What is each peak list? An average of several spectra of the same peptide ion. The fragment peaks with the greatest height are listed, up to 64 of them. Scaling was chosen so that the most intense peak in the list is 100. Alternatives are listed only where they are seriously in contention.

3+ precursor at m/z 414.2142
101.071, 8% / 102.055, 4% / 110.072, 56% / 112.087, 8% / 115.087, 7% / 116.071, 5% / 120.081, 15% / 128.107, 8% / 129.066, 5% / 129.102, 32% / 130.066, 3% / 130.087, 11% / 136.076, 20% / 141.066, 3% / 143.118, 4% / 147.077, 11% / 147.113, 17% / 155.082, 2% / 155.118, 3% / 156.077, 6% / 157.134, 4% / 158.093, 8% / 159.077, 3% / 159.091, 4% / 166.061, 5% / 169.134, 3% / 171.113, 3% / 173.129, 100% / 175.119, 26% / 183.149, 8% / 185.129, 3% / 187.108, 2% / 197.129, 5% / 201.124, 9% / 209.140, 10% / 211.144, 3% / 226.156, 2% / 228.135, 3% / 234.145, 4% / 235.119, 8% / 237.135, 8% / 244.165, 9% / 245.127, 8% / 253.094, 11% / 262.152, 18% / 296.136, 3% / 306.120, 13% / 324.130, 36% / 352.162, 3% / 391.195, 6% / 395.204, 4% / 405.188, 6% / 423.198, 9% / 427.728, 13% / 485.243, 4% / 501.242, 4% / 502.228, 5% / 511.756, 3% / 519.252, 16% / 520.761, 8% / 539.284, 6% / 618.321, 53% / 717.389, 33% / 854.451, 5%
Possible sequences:
- SIADHVVQESR, 99%
Monoisotopic mass: 1239.6208 Da | Backbone bonds with an ion: 9 of 10 | Protein: Ribosomal silencing factor RsfS (rsfS, P0AAT6) | Protein positions: 50-60 | Species: Escherichia coli | Order not fixed by the main ion series: S1-I2
Annotated peaks: 101.071 is imm(Q) | 102.055 is imm(E) | 110.072 is imm(H) | 112.087 is imm(R-17) | 157.134 is IA-28 internal | 158.093 is y(1)-17 | 173.129 is a(2) | 175.119 is y(1) | 185.129 is IA internal | 201.124 is b(2) | 209.140 is HV-28 internal | 228.135 is VQ internal | 237.135 is HV internal | 244.165 is a(3) | 245.127 is y(2)-17 | 253.094 is DH internal | 262.152 is y(2) | 324.130 is ADH internal | 352.162 is DHV internal | 391.195 is y(3) | 423.198 is ADHV internal | 427.728 is y(7)^2 | 485.243 is y(8)^2 | 501.242 is y(4)-18 | 502.228 is y(4)-17 | 511.756 is y(9)-18^2 | 519.252 is y(4) | 520.761 is y(9)^2 | 618.321 is y(5) | 717.389 is y(6) | 854.451 is y(7)

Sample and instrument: Species of origin: Escherichia coli. The fragmentation method was HCD.